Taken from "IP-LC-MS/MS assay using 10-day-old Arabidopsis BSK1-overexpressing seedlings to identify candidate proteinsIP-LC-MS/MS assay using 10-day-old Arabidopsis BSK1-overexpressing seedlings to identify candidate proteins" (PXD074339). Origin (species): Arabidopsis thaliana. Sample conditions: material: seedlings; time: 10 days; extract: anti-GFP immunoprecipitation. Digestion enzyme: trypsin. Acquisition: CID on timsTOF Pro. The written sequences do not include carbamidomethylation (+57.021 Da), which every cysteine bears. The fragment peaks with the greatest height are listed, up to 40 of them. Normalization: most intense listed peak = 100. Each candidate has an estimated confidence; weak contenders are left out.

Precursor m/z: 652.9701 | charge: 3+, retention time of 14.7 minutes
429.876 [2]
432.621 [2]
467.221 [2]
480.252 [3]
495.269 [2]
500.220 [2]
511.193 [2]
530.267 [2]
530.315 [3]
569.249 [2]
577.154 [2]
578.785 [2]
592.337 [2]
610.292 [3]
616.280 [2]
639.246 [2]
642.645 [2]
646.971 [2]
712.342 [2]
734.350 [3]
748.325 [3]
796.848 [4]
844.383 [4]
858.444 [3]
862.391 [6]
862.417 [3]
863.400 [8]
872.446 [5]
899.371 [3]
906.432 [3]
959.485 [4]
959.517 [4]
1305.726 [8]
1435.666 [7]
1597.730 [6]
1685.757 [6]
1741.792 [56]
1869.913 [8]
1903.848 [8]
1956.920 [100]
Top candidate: no confident match
Neutral mass: 1955.888 Da